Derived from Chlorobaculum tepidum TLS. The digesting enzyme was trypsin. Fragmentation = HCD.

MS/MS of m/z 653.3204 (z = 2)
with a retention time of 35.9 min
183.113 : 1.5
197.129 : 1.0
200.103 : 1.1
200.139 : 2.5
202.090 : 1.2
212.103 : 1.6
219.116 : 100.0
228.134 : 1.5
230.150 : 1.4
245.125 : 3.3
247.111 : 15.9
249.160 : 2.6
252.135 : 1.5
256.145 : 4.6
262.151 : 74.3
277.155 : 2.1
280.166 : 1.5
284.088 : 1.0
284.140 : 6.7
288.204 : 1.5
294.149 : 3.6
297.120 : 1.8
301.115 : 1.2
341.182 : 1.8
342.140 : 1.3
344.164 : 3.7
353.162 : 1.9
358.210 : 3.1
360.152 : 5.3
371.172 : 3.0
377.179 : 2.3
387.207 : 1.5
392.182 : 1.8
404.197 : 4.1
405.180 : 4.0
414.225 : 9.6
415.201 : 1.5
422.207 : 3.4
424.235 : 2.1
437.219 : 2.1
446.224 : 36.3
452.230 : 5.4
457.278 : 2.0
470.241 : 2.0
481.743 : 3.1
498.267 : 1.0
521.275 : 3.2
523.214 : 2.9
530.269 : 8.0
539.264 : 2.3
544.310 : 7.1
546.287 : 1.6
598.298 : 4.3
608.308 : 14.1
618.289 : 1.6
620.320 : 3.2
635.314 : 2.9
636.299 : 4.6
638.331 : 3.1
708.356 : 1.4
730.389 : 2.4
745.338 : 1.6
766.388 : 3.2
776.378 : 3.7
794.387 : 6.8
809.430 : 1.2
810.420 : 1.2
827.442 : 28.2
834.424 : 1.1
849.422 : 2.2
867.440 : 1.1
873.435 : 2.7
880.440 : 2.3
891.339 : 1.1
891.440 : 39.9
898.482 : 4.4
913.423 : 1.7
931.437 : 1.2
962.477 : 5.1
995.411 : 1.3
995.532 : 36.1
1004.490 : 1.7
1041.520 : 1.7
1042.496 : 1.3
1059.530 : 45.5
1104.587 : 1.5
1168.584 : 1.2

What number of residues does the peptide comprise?
It has 11 residues.

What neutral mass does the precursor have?
Taking the proton mass 1.00728 off the m/z and then multiplying by 2 gives 1304.626 Da.

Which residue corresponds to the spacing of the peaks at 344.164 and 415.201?
The difference is 71.037, which corresponds to alanine (A), residue mass 71.037.

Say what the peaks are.
294.15 (y2); 422.21 (y3); 521.28 (y4); 608.31 (y5); 794.39 (y6); 891.44 (y7); 446.22 (y7 2+); 962.48 (y8); 481.74 (y8 2+); 1059.53 (y9); 530.27 (y9 2+); 247.11 (b2); 344.16 (b3); 415.20 (b4); 230.15 (y2-CH4SO); 358.21 (y3-CH4SO); 404.20 (y3-H2O); 405.18 (y3-NH3); 457.28 (y4-CH4SO); 544.31 (y5-CH4SO); 730.39 (y6-CH4SO); 776.38 (y6-H2O); 827.44 (y7-CH4SO); 873.44 (y7-H2O); 414.23 (y7-CH4SO 2+); 437.22 (y7-H2O 2+); 898.48 (y8-CH4SO); 995.53 (y9-CH4SO); 1041.52 (y9-H2O); 1042.50 (y9-NH3); 498.27 (y9-CH4SO 2+); 183.11 (b2-CH4SO); 280.17 (b3-CH4SO); 219.12 (a2); 387.21 (a4); 197.13 (int(VP)); 200.14 (int(VQ-CO)); 228.13 (int(VQ)); 256.15 (int(PW-CO)); 284.14 (int(PW)); 353.16 (int(PWS-H2O)); 371.17 (int(PWS)); 452.23 (int(PAPW)); 470.24 (int(PWSV)); 539.26 (int(PAPWS)); 598.30 (int(PWSVQ)); 638.33 (int(PAPWSV)); 745.34 (int(PWSVQM[Oxidation]))

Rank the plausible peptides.
M[Oxidation]VPAPWSVQM[Oxidation]K
Confidence in the match: firm

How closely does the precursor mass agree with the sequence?
The calculated value is m/z 653.3201, and the resulting error is +0.4 ppm.

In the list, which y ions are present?
y2, y3, y4, y5, y6, y7, y8 and y9.

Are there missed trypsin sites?
The peptide contains none.